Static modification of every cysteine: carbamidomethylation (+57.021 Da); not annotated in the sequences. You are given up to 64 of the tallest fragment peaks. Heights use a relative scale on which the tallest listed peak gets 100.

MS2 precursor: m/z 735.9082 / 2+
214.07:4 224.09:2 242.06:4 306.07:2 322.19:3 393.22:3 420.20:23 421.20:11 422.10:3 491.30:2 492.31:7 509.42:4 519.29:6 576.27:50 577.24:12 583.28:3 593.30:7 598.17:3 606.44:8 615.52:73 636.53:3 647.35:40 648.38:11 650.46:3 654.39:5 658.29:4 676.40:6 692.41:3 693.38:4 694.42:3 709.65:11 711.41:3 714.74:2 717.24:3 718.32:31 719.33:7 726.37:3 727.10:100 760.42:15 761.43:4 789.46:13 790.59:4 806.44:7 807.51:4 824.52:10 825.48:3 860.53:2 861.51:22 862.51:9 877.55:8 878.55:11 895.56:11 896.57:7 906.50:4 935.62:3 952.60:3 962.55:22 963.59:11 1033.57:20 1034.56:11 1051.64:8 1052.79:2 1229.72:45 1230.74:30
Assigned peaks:
ion	m/z
precursor-H2O++	727.10
y12++	615.52
y5	576.27
y12	1229.72
y6	647.35
y12 isotope	1230.74
y3	420.20
y8	861.51
y9	962.55
y10	1033.57
y7	760.42
y5 isotope	577.24
y6 isotope	648.38
y10 isotope	1034.56
b9-NH3	878.55
y9 isotope	963.59
b9	895.56
b8	824.52
y8 isotope	862.51
b11	1051.64
b9-H2O	877.55
b5-NH3	492.31
b6-NH3	593.30
b8-H2O	806.44
b9 isotope	896.57
y4	519.29
b5	509.42
b2	242.06
y7 isotope	761.43
b7-H2O	693.38
b7	711.41
b3-NH3	322.19
b10	952.60
b10-NH3	935.62
b8 isotope	825.48
y2	306.07
b2-H2O	224.09
b5-H2O	491.30
b11 isotope	1052.79
Proposed peptide: QLPVATTLAGVNMR
Chance of being right: 99%
Could also be: none in contention
Precursor error: -0.4 ppm; Bond coverage: 10 of 13; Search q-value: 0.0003; Species: Thermaerobacillus caldiproteolyticus

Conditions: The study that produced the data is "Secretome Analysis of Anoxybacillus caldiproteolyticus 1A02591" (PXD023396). The sample comes from Thermaerobacillus caldiproteolyticus. Conditions of this sample: strain: 1A02591; material: culture supernatant (secretome); medium: casein medium (0.3% casein, 0.2% yeast extract, artificial seawater, pH 7.5); time: 12 h growth at 55°C; extract: TCA/acetone precipitated proteins, trypsin digest; genome: JAEILW000000000. Proteolytic enzyme: trypsin. The spectra come from LTQ Orbitrap Elite, and fragmentation was by CID. Expect fragment mass errors of up to 0.5 m/z.